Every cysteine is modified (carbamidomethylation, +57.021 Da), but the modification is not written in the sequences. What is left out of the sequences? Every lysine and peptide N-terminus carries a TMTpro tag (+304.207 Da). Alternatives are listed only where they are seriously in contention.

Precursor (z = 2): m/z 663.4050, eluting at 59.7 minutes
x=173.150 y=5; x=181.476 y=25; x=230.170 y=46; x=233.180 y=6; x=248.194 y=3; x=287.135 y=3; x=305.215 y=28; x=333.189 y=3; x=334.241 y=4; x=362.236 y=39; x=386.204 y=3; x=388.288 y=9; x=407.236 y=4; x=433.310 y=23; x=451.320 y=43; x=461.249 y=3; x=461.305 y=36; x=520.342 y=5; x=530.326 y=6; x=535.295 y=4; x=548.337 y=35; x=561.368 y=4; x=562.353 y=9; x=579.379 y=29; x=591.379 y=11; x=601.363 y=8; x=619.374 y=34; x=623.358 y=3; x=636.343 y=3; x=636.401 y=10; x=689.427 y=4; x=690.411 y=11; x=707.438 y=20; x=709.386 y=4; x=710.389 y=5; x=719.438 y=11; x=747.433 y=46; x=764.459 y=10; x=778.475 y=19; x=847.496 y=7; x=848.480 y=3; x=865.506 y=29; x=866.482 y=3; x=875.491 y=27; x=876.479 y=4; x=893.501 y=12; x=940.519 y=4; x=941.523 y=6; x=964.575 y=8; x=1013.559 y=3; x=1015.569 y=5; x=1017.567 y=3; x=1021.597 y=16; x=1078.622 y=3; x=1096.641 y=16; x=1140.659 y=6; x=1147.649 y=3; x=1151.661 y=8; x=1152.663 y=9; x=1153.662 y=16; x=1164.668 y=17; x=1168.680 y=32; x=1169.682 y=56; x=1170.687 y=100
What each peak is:
451.320 y1 +K
579.379 y2 +Q
707.438 y3 +Q
778.475 y4 +A
865.506 y5 +S
964.575 y6 +V
362.236 b1 +G
461.305 b2 +V
548.337 b3 +S
619.374 b4 +A
747.433 b5 +Q
875.491 b6 +Q
561.368 y2-H2O
562.353 y2-NH3
689.427 y3-H2O
690.411 y3-NH3
847.496 y5-H2O
848.480 y5-NH3
530.326 b3-H2O
601.363 b4-H2O
334.241 a1
433.310 a2
520.342 a3
591.379 a4
719.438 a5
287.135 SAQ internal
386.204 VSAQ internal
305.215 tag ion
Leading candidate: GVSAQQK
Reliability: 99%
Molecular formula: C45[13C]14H102N12[15N]4O17 | Neutral mass: 1324.795 Da | Order not shown by the fragments: none

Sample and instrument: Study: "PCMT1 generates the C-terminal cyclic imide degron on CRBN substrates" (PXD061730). Species in the dataset: Homo sapiens and Mus musculus. The proteins underwent trypsin digestion. Instrument: Orbitrap Eclipse, HCD.